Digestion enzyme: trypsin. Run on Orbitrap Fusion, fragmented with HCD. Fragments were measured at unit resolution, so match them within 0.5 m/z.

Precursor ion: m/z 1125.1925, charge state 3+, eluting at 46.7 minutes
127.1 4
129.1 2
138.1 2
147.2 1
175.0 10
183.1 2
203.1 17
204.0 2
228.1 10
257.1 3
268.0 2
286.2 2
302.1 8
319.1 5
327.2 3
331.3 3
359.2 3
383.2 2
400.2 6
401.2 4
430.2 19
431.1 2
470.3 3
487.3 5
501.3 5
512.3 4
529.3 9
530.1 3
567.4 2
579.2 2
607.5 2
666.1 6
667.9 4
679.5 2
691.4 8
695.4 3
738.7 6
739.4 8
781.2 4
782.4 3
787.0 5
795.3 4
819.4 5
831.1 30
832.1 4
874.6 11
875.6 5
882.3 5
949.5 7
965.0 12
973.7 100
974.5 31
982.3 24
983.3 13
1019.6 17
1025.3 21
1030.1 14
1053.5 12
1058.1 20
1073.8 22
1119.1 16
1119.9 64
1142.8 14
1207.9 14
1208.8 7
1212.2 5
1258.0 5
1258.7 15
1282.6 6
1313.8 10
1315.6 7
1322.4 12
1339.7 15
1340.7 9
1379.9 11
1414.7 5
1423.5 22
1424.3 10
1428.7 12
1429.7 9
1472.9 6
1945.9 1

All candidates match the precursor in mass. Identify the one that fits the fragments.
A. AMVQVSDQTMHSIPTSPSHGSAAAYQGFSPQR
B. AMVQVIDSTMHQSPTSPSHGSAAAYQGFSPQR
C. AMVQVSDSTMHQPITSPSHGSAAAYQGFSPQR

A, that is, AMVQVSDQTMHSIPTSPSHGSAAAYQGFSPQR. Number of matched b and y ions: 30 for A, 24 for B and 24 for C.

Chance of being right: 99%
Ions assigned:
mz,ion
973.7,y19^2+
831.1,y16^2+
982.3,y28^3+ or y8
1073.8,y21^2+
1423.5,y27^2+
1058.1,y30^3+
430.2,b4
203.1,b2
1119.1,p-H2O^3+
1339.7,y13
1207.9,y23^2+
1030.1,y20^2+
1053.5,y9
1322.4,y25^2+
1428.7,b13
874.6,y17^2+
1379.9,y26^2+
175.0,y1
529.3,b5
1340.7,y13 13C
1429.7,b13 13C
691.4,y6
302.1,b3
1315.6,b12
1472.9,y28^2+
1282.6,y12
400.2,y3
819.4,y7
501.3,a5
1258.0,y24^2+
487.3,y4
512.3,b5-NH3
530.1,b5 13C
782.4,y15^2+
470.3,y4-NH3
431.1,b4 13C
383.2,y3-NH3
286.2,y2-NH3
1945.9,y19